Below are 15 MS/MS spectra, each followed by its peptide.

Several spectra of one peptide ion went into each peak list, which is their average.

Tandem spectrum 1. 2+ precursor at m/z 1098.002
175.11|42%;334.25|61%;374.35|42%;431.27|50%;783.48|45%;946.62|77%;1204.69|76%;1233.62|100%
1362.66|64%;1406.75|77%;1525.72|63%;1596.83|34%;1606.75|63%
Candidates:
1. VNAQADAYEYMVDYSTINK (0.90)
Peak assignments:
175.11|42% "unknown";334.25|61% "unknown";374.35|42% "y3";431.27|50% "unknown";783.48|45% "unknown";946.62|77% "unknown";1204.69|76% "unknown";1233.62|100% "y10"
1362.66|64% "y11";1406.75|77% "unknown";1525.72|63% "y12";1596.83|34% "y13";1606.75|63% "unknown"

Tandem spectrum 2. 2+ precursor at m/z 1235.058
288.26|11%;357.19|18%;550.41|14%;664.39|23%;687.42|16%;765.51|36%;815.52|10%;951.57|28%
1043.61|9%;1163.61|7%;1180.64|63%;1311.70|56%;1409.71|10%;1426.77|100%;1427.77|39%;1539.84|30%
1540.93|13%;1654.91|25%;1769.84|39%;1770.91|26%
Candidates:
1. SGVIDDIDDIDMTEGQTNDFLR (0.99)
Peak assignments:
288.26|11% "y2";357.19|18% "b4";550.41|14% "y4";664.39|23% "y5";687.42|16% "unknown";765.51|36% "y6";815.52|10% "b8";951.57|28% "unknown"
1043.61|9% "b10";1163.61|7% "y10-NH3";1180.64|63% "y10";1311.70|56% "y11";1409.71|10% "y12-NH3";1426.77|100% "y12";1427.77|39% "y12 13C";1539.84|30% "y13"
1540.93|13% "y13 13C";1654.91|25% "y14";1769.84|39% "y15";1770.91|26% "y15 13C"

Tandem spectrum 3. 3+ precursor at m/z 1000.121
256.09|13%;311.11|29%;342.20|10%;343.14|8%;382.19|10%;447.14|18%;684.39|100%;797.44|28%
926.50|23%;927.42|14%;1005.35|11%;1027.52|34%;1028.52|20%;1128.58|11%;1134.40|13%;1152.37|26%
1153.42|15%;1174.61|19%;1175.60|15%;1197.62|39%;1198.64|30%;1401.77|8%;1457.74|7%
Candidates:
1. TDDDDGEEKFPYEGPEFTELPVNVQK (0.90)
Peak assignments:
256.09|13% "unknown";311.11|29% "unknown";342.20|10% "unknown";343.14|8% "unknown";382.19|10% "unknown";447.14|18% "b4";684.39|100% "y6";797.44|28% "y7"
926.50|23% "y8";927.42|14% "y8 13C";1005.35|11% "b9";1027.52|34% "y9";1028.52|20% "y9 13C";1128.58|11% "unknown";1134.40|13% "b10-H2O";1152.37|26% "b10"
1153.42|15% "b10 13C";1174.61|19% "y10";1175.60|15% "y10 13C";1197.62|39% "b21-H2O^2";1198.64|30% "unknown";1401.77|8% "unknown";1457.74|7% "y13"

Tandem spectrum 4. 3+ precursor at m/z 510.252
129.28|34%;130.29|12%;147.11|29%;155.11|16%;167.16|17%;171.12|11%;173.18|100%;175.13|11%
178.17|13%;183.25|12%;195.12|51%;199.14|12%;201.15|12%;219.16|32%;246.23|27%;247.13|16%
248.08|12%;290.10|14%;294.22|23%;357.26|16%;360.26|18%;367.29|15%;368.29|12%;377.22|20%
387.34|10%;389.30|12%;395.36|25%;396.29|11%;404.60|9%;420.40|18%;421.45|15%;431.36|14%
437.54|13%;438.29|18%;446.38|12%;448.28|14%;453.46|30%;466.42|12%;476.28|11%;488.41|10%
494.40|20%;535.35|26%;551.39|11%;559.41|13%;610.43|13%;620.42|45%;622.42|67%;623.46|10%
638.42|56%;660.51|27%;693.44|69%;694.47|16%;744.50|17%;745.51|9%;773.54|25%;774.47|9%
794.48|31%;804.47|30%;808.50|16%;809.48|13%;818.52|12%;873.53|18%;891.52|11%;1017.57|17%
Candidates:
1. SIGHVGSPTASC[+57.0215]EVK (0.99)
Peak assignments:
129.28|34% "y1-H2O";130.29|12% "unknown";147.11|29% "y1";155.11|16% "unknown";167.16|17% "unknown";171.12|11% "unknown";173.18|100% "a2";175.13|11% "unknown"
178.17|13% "unknown";183.25|12% "b2-H2O";195.12|51% "unknown";199.14|12% "unknown";201.15|12% "b2";219.16|32% "unknown";246.23|27% "y2";247.13|16% "unknown"
248.08|12% "unknown";290.10|14% "unknown";294.22|23% "unknown";357.26|16% "unknown";360.26|18% "unknown";367.29|15% "a4";368.29|12% "unknown";377.22|20% "unknown"
387.34|10% "unknown";389.30|12% "unknown";395.36|25% "b4";396.29|11% "unknown";404.60|9% "unknown";420.40|18% "unknown";421.45|15% "unknown";431.36|14% "unknown"
437.54|13% "unknown";438.29|18% "unknown";446.38|12% "y8^2";448.28|14% "unknown";453.46|30% "unknown";466.42|12% "a5";476.28|11% "unknown";488.41|10% "unknown"
494.40|20% "b5";535.35|26% "y4";551.39|11% "b6";559.41|13% "unknown";610.43|13% "unknown";620.42|45% "b7-H2O";622.42|67% "y5";623.46|10% "y5 13C"
638.42|56% "b7";660.51|27% "unknown";693.44|69% "y6";694.47|16% "y6 13C";744.50|17% "unknown";745.51|9% "unknown";773.54|25% "unknown";774.47|9% "unknown"
794.48|31% "y7";804.47|30% "unknown";808.50|16% "unknown";809.48|13% "unknown";818.52|12% "b9-H2O";873.53|18% "unknown";891.52|11% "y8";1017.57|17% "unknown"

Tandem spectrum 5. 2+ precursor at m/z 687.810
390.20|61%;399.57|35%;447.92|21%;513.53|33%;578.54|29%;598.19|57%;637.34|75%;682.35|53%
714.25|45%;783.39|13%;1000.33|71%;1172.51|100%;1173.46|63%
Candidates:
1. TTGDSSIDHAAGDK (0.90)
Peak assignments:
390.20|61% "y4";399.57|35% "unknown";447.92|21% "unknown";513.53|33% "unknown";578.54|29% "y12-NH3^2";598.19|57% "y6";637.34|75% "y13^2";682.35|53% "unknown"
714.25|45% "unknown";783.39|13% "unknown";1000.33|71% "y10";1172.51|100% "y12";1173.46|63% "y12 13C"

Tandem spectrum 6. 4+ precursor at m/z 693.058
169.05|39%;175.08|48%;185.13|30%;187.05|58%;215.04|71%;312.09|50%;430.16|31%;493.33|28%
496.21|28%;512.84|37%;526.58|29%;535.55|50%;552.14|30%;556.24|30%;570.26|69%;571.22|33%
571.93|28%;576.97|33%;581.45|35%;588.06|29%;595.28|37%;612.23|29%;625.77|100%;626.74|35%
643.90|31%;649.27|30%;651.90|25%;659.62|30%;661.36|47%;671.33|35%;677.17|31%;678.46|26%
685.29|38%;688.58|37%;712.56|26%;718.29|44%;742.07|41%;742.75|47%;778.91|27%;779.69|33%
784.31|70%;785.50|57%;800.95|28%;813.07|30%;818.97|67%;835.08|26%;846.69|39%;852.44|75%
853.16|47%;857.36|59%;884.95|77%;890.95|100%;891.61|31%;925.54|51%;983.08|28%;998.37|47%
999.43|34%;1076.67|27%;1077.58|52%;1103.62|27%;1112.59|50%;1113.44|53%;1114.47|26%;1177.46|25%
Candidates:
1. VDTTEASTDHTSHHHDTIVDEEHR (0.99)
Peak assignments:
169.05|39% "unknown";175.08|48% "y1";185.13|30% "unknown";187.05|58% "a2";215.04|71% "b2";312.09|50% "y2";430.16|31% "unknown";493.33|28% "unknown"
496.21|28% "unknown";512.84|37% "unknown";526.58|29% "unknown";535.55|50% "unknown";552.14|30% "unknown";556.24|30% "unknown";570.26|69% "y4";571.22|33% "y4 13C"
571.93|28% "y14^3";576.97|33% "unknown";581.45|35% "unknown";588.06|29% "unknown";595.28|37% "unknown";612.23|29% "unknown";625.77|100% "unknown";626.74|35% "unknown"
643.90|31% "unknown";649.27|30% "unknown";651.90|25% "unknown";659.62|30% "unknown";661.36|47% "unknown";671.33|35% "unknown";677.17|31% "unknown";678.46|26% "unknown"
685.29|38% "y5";688.58|37% "precursor-H2O^4";712.56|26% "unknown";718.29|44% "y18^3";742.07|41% "y19^3";742.75|47% "unknown";778.91|27% "unknown";779.69|33% "unknown"
784.31|70% "y6";785.50|57% "unknown";800.95|28% "unknown";813.07|30% "unknown";818.97|67% "y21^3";835.08|26% "unknown";846.69|39% "unknown";852.44|75% "y22^3"
853.16|47% "unknown";857.36|59% "y14^2";884.95|77% "unknown";890.95|100% "y23^3";891.61|31% "unknown";925.54|51% "y15^2";983.08|28% "y16^2";998.37|47% "y8"
999.43|34% "y8 13C";1076.67|27% "y18^2";1077.58|52% "unknown";1103.62|27% "y19-H2O^2";1112.59|50% "y19^2";1113.44|53% "y9";1114.47|26% "y9 13C";1177.46|25% "y20^2"

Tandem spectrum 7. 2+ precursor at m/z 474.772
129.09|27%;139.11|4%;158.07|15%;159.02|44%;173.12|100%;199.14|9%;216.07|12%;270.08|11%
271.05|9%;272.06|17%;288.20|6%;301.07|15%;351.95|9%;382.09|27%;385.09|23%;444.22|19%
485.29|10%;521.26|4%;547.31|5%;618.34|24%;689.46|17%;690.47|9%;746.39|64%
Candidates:
1. TTGAGTILSK (0.90)
Peak assignments:
129.09|27% "y1-H2O";139.11|4% "unknown";158.07|15% "unknown";159.02|44% "unknown";173.12|100% "unknown";199.14|9% "unknown";216.07|12% "y2-H2O";270.08|11% "unknown"
271.05|9% "unknown";272.06|17% "unknown";288.20|6% "unknown";301.07|15% "unknown";351.95|9% "unknown";382.09|27% "unknown";385.09|23% "unknown";444.22|19% "unknown"
485.29|10% "unknown";521.26|4% "unknown";547.31|5% "unknown";618.34|24% "y6";689.46|17% "y7";690.47|9% "y7 13C";746.39|64% "y8"

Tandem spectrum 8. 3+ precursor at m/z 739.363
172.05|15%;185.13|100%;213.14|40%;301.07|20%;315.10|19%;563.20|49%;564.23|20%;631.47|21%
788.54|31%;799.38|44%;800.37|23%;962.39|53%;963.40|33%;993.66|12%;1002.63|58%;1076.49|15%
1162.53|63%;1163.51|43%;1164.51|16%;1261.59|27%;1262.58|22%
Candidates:
1. VLGNEQDAQVSIYHVSWDR (0.90)
Protein's organism: Zea mays
Peak assignments:
172.05|15% "unknown";185.13|100% "a2";213.14|40% "b2";301.07|20% "unknown";315.10|19% "unknown";563.20|49% "y4";564.23|20% "y4 13C";631.47|21% "y10^2"
788.54|31% "y13^2";799.38|44% "y6";800.37|23% "y6 13C";962.39|53% "y7";963.40|33% "y7 13C";993.66|12% "y17-H2O^2";1002.63|58% "y17^2";1076.49|15% "unknown"
1162.53|63% "y9";1163.51|43% "y9 13C";1164.51|16% "unknown";1261.59|27% "y10";1262.58|22% "y10 13C"

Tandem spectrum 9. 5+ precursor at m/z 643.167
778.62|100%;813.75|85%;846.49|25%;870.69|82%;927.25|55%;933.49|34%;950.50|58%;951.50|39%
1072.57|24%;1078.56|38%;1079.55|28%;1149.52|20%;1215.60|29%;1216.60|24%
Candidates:
1. SEAPEPTRPAIPILLAVGAIHQHLIQNGLR (0.90)
Protein's organism: Zea mays
Peak assignments:
778.62|100% "y14^2";813.75|85% "y15^2";846.49|25% "unknown";870.69|82% "y16^2";927.25|55% "y17^2";933.49|34% "b19-H2O^2 or y8-NH3";950.50|58% "y8";951.50|39% "y8 13C"
1072.57|24% "unknown";1078.56|38% "y9";1079.55|28% "y9 13C";1149.52|20% "b11";1215.60|29% "y10";1216.60|24% "y10 13C"

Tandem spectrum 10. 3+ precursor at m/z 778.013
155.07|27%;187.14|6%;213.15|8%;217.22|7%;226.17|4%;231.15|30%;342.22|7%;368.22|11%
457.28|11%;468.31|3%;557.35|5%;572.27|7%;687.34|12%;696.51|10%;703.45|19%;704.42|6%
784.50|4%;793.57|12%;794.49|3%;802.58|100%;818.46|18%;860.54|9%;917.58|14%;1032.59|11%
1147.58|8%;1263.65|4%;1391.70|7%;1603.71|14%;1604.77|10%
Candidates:
1. VMIQAADPDEDDDVDSERPSK (0.90)
Peak assignments:
155.07|27% "unknown";187.14|6% "unknown";213.15|8% "b2-H2O";217.22|7% "y2-NH3";226.17|4% "unknown";231.15|30% "b2";342.22|7% "unknown";368.22|11% "unknown"
457.28|11% "unknown";468.31|3% "unknown";557.35|5% "unknown";572.27|7% "unknown";687.34|12% "y12-H2O^2";696.51|10% "y12^2";703.45|19% "y6";704.42|6% "y6 13C"
784.50|4% "unknown";793.57|12% "y14-H2O^2";794.49|3% "unknown";802.58|100% "y14^2";818.46|18% "y7";860.54|9% "unknown";917.58|14% "y8";1032.59|11% "y9"
1147.58|8% "y10";1263.65|4% "unknown";1391.70|7% "y12";1603.71|14% "y14";1604.77|10% "y14 13C"

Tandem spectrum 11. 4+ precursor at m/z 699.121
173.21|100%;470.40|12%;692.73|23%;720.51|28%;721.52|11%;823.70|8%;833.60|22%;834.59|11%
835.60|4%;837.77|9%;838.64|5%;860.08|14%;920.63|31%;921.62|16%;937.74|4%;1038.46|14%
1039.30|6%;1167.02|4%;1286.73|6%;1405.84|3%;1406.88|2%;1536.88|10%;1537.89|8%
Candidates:
1. TVMEEEPLRPLVLGGDHSISYPVVR (0.90)
Peak assignments:
173.21|100% "a2";470.40|12% "y4";692.73|23% "unknown";720.51|28% "y6";721.52|11% "y6 13C";823.70|8% "unknown";833.60|22% "y7";834.59|11% "y7 13C"
835.60|4% "unknown";837.77|9% "unknown";838.64|5% "unknown";860.08|14% "b16-H2O^2";920.63|31% "y8";921.62|16% "y8 13C";937.74|4% "b17^2";1038.46|14% "y19^2"
1039.30|6% "unknown";1167.02|4% "y21^2";1286.73|6% "y12";1405.84|3% "unknown";1406.88|2% "unknown";1536.88|10% "unknown";1537.89|8% "unknown"

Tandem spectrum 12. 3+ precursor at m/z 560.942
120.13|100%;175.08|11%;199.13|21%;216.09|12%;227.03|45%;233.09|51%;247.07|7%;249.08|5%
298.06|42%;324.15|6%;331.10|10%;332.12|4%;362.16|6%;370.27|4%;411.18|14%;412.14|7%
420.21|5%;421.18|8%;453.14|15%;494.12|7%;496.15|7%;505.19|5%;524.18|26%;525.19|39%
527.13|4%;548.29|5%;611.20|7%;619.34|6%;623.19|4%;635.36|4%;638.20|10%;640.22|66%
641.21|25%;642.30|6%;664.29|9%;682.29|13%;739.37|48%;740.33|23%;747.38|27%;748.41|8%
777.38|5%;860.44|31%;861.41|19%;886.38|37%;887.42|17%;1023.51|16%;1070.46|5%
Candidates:
1. SAPEPEALFVDSQYK (0.90)
Peak assignments:
120.13|100% "Imm-F";175.08|11% "unknown";199.13|21% "unknown";216.09|12% "unknown";227.03|45% "unknown";233.09|51% "unknown";247.07|7% "unknown";249.08|5% "unknown"
298.06|42% "unknown";324.15|6% "unknown";331.10|10% "unknown";332.12|4% "unknown";362.16|6% "unknown";370.27|4% "y6^2";411.18|14% "unknown";412.14|7% "unknown"
420.21|5% "y3-H2O";421.18|8% "y3-NH3";453.14|15% "unknown";494.12|7% "unknown";496.15|7% "unknown";505.19|5% "unknown";524.18|26% "unknown";525.19|39% "y4"
527.13|4% "unknown";548.29|5% "unknown";611.20|7% "b6";619.34|6% "unknown";623.19|4% "y5-NH3";635.36|4% "unknown";638.20|10% "unknown";640.22|66% "y5"
641.21|25% "y5 13C";642.30|6% "unknown";664.29|9% "b7-H2O";682.29|13% "b7";739.37|48% "y6";740.33|23% "y6 13C";747.38|27% "unknown";748.41|8% "unknown"
777.38|5% "b8-H2O";860.44|31% "unknown";861.41|19% "unknown";886.38|37% "y7";887.42|17% "y7 13C";1023.51|16% "b10-H2O";1070.46|5% "y9"

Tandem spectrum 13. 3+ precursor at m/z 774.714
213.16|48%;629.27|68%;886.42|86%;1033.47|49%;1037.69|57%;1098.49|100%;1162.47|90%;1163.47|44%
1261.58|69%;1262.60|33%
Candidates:
1. TFLSLEEAGLVEM[+15.9949]SGLSTHER (0.90)
Peak assignments:
213.16|48% "unknown";629.27|68% "y5";886.42|86% "y8";1033.47|49% "y9";1037.69|57% "y19^2";1098.49|100% "unknown";1162.47|90% "y10";1163.47|44% "y10 13C"
1261.58|69% "y11";1262.60|33% "y11 13C"

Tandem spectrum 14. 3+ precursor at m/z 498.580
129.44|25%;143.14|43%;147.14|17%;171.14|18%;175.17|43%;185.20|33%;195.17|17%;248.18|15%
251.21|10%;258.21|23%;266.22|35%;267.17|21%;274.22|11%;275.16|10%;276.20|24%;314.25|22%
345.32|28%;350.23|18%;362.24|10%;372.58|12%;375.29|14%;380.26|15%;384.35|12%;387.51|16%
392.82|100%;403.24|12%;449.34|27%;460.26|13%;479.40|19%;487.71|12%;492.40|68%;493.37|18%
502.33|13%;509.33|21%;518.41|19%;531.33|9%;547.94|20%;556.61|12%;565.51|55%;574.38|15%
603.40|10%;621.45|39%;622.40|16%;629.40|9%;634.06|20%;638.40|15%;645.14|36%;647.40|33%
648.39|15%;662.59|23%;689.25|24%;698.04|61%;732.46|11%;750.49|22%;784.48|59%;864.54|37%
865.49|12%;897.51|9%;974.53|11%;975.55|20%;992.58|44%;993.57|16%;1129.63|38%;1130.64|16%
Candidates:
1. VAGHHQNEEFAVR (0.99)
Peak assignments:
129.44|25% "unknown";143.14|43% "a2";147.14|17% "unknown";171.14|18% "b2";175.17|43% "y1";185.20|33% "unknown";195.17|17% "unknown";248.18|15% "unknown"
251.21|10% "unknown";258.21|23% "unknown";266.22|35% "unknown";267.17|21% "unknown";274.22|11% "y2";275.16|10% "unknown";276.20|24% "unknown";314.25|22% "unknown"
345.32|28% "y3";350.23|18% "unknown";362.24|10% "unknown";372.58|12% "unknown";375.29|14% "unknown";380.26|15% "unknown";384.35|12% "unknown";387.51|16% "unknown"
392.82|100% "unknown";403.24|12% "unknown";449.34|27% "unknown";460.26|13% "unknown";479.40|19% "unknown";487.71|12% "unknown";492.40|68% "y4";493.37|18% "y4 13C"
502.33|13% "b5";509.33|21% "unknown";518.41|19% "unknown";531.33|9% "unknown";547.94|20% "unknown";556.61|12% "unknown";565.51|55% "y9^2";574.38|15% "unknown"
603.40|10% "y5-H2O";621.45|39% "y5";622.40|16% "y5 13C";629.40|9% "unknown";634.06|20% "y10^2";638.40|15% "unknown";645.14|36% "unknown";647.40|33% "unknown"
648.39|15% "unknown";662.59|23% "y11^2";689.25|24% "unknown";698.04|61% "y12^2";732.46|11% "y6-H2O";750.49|22% "y6";784.48|59% "unknown";864.54|37% "y7"
865.49|12% "y7 13C";897.51|9% "unknown";974.53|11% "y8-H2O or a9";975.55|20% "y8-NH3";992.58|44% "y8";993.57|16% "y8 13C";1129.63|38% "y9";1130.64|16% "y9 13C"

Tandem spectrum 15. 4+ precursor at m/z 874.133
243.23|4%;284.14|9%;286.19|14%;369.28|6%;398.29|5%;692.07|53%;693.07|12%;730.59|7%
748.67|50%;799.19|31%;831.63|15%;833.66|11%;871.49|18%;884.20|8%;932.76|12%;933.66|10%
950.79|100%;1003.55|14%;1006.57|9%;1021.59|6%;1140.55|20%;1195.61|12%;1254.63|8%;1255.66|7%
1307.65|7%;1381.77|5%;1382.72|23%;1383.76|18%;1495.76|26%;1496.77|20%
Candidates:
1. STDEPHLLEGDADDVDTSTIGANHDQPGENSEK (0.90)
Peak assignments:
243.23|4% "unknown";284.14|9% "unknown";286.19|14% "b3-H2O";369.28|6% "unknown";398.29|5% "unknown";692.07|53% "y13^2";693.07|12% "unknown";730.59|7% "unknown"
748.67|50% "b14^2 or y14^2";799.19|31% "y15^2";831.63|15% "unknown";833.66|11% "y16-H2O^2";871.49|18% "y8-NH3";884.20|8% "y17-H2O^2";932.76|12% "unknown";933.66|10% "unknown"
950.79|100% "y18^2";1003.55|14% "y9";1006.57|9% "b29^3";1021.59|6% "y29^3";1140.55|20% "y10";1195.61|12% "unknown";1254.63|8% "y11";1255.66|7% "y11 13C"
1307.65|7% "y12-H2O";1381.77|5% "unknown";1382.72|23% "y13";1383.76|18% "y13 13C";1495.76|26% "y14";1496.77|20% "y14 13C"

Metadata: Sample origin: Zea mays. Fragmentation | HCD. Expect fragment mass errors of up to 0.5 m/z.